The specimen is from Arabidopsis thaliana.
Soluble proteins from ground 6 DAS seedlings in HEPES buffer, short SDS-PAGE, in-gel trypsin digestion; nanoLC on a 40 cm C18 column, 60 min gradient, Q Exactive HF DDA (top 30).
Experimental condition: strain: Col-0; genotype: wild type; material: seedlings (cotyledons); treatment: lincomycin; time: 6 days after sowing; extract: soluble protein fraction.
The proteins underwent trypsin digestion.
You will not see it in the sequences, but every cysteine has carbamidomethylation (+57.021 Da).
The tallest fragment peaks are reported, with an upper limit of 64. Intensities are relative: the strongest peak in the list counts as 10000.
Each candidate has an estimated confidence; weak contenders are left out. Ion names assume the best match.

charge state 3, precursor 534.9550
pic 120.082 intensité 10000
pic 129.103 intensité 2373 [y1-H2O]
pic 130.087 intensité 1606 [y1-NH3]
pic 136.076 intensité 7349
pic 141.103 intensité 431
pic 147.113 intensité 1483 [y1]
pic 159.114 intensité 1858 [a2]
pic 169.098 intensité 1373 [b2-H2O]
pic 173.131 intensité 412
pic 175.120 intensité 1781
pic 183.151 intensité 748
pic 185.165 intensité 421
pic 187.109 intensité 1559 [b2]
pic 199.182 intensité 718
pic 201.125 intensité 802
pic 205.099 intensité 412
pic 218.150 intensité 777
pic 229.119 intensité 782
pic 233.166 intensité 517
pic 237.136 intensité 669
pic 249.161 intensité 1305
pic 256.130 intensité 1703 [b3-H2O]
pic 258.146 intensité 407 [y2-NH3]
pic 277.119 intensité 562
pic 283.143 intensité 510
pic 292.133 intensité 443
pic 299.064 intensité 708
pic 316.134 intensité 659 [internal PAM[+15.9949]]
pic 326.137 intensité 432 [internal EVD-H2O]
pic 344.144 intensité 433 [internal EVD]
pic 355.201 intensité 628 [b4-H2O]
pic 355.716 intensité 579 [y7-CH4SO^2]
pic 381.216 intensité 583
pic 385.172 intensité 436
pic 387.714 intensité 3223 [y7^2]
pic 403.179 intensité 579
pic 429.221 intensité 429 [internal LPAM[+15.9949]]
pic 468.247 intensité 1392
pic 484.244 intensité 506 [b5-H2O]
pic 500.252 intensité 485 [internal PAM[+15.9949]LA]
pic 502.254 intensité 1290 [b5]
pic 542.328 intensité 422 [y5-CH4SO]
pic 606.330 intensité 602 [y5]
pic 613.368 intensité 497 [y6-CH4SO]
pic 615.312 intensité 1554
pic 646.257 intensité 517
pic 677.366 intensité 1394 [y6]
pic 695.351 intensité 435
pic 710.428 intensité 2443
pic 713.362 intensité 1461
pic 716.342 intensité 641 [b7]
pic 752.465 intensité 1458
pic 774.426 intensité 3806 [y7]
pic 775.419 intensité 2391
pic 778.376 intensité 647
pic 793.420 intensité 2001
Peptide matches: {"VSSVEVDLPAM[+15.9949]LAQK": "near certain"}
PTMs: oxidation on M11 | Chemical formula: C69H119N17O24S | Calculated monoisotopic mass: 1601.8335 Da | Share of listed intensity explained: 39% | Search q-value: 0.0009